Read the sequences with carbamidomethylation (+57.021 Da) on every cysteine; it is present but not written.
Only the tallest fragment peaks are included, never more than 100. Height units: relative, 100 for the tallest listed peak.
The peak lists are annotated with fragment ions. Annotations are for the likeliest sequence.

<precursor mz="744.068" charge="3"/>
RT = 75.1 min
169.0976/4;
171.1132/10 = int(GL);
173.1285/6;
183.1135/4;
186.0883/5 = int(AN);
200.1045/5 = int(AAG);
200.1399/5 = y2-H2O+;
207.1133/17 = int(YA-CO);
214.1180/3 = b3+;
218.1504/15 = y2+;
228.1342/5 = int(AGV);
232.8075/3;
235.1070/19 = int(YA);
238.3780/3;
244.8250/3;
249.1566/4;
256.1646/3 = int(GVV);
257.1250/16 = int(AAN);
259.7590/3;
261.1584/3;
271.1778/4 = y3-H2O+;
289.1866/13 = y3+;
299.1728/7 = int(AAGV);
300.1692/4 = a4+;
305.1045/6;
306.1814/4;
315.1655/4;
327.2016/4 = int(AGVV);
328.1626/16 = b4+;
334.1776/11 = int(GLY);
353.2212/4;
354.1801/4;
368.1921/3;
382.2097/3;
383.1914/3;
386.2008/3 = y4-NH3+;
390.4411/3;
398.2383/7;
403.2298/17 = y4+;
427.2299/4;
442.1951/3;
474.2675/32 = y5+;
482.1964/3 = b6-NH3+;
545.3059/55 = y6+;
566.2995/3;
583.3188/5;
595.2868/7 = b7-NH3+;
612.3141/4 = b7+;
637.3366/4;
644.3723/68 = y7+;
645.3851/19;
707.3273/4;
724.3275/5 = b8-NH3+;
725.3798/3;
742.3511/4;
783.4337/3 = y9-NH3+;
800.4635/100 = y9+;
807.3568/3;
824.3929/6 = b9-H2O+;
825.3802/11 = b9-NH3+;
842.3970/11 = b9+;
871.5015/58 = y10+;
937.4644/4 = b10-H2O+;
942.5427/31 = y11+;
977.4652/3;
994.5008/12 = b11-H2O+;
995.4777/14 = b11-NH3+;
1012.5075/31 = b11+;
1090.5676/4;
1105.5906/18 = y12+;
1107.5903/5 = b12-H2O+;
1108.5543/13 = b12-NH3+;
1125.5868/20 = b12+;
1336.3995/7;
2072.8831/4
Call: AAANNGLETIGLYAAGVVAANAAK [0.99]
Chemical formula: C97H160N28O32
Monoisotopic mass: 2229.1753 Da
Backbone bonds with an ion: 15 of 23
Protein: Uncharacterized protein (SMACR_01891, A0A8S8ZX38)
Observed mass: 2229.182 Da
Order not fixed by the main ion series: N5-L7, E8-T9, I10-G11, G16-V17, A23-K24

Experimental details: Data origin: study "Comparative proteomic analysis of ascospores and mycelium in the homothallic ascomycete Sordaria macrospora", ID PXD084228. Organism(s): Sordaria macrospora. Proteolytic enzyme: trypsin. Peptides were fragmented with HCD and the spectra were recorded on Q Exactive HF.